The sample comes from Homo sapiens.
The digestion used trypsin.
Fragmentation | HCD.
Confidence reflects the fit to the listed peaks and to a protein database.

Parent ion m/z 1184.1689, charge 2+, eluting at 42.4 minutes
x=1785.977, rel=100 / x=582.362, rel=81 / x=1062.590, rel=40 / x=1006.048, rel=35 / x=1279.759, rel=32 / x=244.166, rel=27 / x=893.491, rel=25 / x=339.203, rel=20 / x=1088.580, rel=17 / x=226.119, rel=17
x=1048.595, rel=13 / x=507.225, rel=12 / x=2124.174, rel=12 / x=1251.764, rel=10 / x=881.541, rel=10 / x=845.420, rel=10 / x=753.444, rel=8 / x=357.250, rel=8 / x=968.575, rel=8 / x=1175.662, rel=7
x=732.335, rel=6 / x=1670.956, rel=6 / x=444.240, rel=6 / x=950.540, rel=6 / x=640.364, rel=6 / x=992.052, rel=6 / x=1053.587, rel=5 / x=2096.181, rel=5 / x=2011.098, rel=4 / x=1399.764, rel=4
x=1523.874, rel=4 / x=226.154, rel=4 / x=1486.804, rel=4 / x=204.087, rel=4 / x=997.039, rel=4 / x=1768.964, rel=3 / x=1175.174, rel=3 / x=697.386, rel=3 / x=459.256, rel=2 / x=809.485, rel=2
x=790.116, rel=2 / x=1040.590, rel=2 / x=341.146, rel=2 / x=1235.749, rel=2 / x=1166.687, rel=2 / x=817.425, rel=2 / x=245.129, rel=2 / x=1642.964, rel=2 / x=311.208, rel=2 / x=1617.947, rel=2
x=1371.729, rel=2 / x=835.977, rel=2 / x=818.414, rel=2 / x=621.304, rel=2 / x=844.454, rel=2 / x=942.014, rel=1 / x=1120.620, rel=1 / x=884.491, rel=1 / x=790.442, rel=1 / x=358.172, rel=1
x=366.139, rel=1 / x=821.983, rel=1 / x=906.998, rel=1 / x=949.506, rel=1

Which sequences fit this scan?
{"GRVMPVLKSPTIPFFDPQIPK": "99%"}

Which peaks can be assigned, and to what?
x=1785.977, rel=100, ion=b16 / x=582.362, rel=81, ion=y5 / x=1062.590, rel=40, ion=b19(2+) / x=1006.048, rel=35, ion=b18(2+) / x=1279.759, rel=32, ion=b12 / x=244.166, rel=27, ion=y2 / x=893.491, rel=25, ion=b16(2+) / x=339.203, rel=20, ion=int(PQI) / x=1088.580, rel=17, ion=y9 / x=226.119, rel=17, ion=int(PQ)
x=1048.595, rel=13, ion=b10-NH3 / x=507.225, rel=12, ion=int(PFFD) / x=2124.174, rel=12, ion=b19 / x=1251.764, rel=10, ion=a12 / x=881.541, rel=10, ion=b8 / x=845.420, rel=10, ion=? / x=753.444, rel=8, ion=b7 / x=357.250, rel=8, ion=y3 / x=968.575, rel=8, ion=b9 / x=1175.662, rel=7, ion=parent-NH3(2+)
x=732.335, rel=6, ion=int(PFFDPQ) / x=1670.956, rel=6, ion=b15 / x=444.240, rel=6, ion=b4 / x=950.540, rel=6, ion=? / x=640.364, rel=6, ion=b6 / x=992.052, rel=6, ion=? / x=1053.587, rel=5, ion=b19-H2O(2+) / x=2096.181, rel=5, ion=a19 / x=2011.098, rel=4, ion=b18 / x=1399.764, rel=4, ion=y12
x=1523.874, rel=4, ion=b14 / x=226.154, rel=4, ion=y2-H2O / x=1486.804, rel=4, ion=y13 / x=204.087, rel=4, ion=? / x=997.039, rel=4, ion=b18-H2O(2+) / x=1768.964, rel=3, ion=b16-NH3 / x=1175.174, rel=3, ion=parent-H2O(2+) / x=697.386, rel=3, ion=y6 / x=459.256, rel=2, ion=? / x=809.485, rel=2, ion=?
x=790.116, rel=2, ion=? / x=1040.590, rel=2, ion=? / x=341.146, rel=2, ion=int(DPQ) / x=1235.749, rel=2, ion=? / x=1166.687, rel=2, ion=? / x=817.425, rel=2, ion=? / x=245.129, rel=2, ion=int(PF) / x=1642.964, rel=2, ion=a15 / x=311.208, rel=2, ion=? / x=1617.947, rel=2, ion=?
x=1371.729, rel=2, ion=? / x=835.977, rel=2, ion=b15(2+) / x=818.414, rel=2, ion=? / x=621.304, rel=2, ion=? / x=844.454, rel=2, ion=y7 / x=942.014, rel=1, ion=b17(2+) / x=1120.620, rel=1, ion=? / x=884.491, rel=1, ion=b16-H2O(2+) / x=790.442, rel=1, ion=? / x=358.172, rel=1, ion=?
x=366.139, rel=1, ion=? / x=821.983, rel=1, ion=? / x=906.998, rel=1, ion=? / x=949.506, rel=1, ion=?

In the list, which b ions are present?
b4, b6, b7, b8, b9, b12, b14, b15, b16, b17, b18 and b19.

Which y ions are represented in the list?
y2, y3, y5, y6, y7, y9, y12 and y13.

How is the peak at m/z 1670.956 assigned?
m/z: 1670.956 | Ion: b15 | Description: the first 15 residues (GRVMPVLKSPTIPFF), charge 1+